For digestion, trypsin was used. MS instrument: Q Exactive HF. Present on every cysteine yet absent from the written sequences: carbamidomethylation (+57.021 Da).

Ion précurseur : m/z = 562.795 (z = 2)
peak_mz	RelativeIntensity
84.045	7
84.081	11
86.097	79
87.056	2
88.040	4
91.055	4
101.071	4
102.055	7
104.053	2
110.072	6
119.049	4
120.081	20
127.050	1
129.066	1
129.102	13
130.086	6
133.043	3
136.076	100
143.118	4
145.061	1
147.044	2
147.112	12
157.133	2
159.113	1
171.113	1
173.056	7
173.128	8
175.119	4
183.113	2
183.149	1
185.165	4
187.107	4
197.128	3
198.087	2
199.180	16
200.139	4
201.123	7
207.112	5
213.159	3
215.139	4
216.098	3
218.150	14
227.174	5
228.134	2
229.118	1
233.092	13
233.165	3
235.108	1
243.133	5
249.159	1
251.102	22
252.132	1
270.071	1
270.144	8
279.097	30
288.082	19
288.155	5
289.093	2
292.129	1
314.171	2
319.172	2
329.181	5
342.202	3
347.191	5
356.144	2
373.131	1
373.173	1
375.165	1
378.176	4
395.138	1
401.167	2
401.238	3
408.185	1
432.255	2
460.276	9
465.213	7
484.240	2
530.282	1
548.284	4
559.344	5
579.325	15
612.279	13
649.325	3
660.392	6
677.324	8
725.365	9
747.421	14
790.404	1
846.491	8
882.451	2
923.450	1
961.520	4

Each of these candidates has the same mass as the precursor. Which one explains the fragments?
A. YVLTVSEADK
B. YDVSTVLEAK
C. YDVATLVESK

B
Count of matched b and y ions: 2 for A, 10 for B and 5 for C.

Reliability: 99%
Assigned peaks: Y immonium = 136.076; L/I immonium = 86.097; b2 = 279.097; a2 = 251.102; y7 = 747.421; y2 = 218.150; y1-H2O = 129.102; y1 = 147.112; K-NH3 immonium = 84.081; y4 = 460.276; internal VST-H2O = 270.144; y8 = 846.491; y2-NH3 = 201.123; E-H2O immonium = 84.045; E immonium = 102.055; y1-NH3 = 130.086; y6 = 660.392; y3 = 347.191; y3-H2O = 329.181; internal LE = 243.133; internal VST = 288.155; y5 = 559.344; internal LE-CO = 215.139; internal VS = 187.107; y9 = 961.520; y2-H2O = 200.139; D immonium = 88.040; internal VL-CO = 185.165; internal STVL = 401.238; internal VLE = 342.202; internal VL = 213.159; internal LEA = 314.171; internal VS-CO = 159.113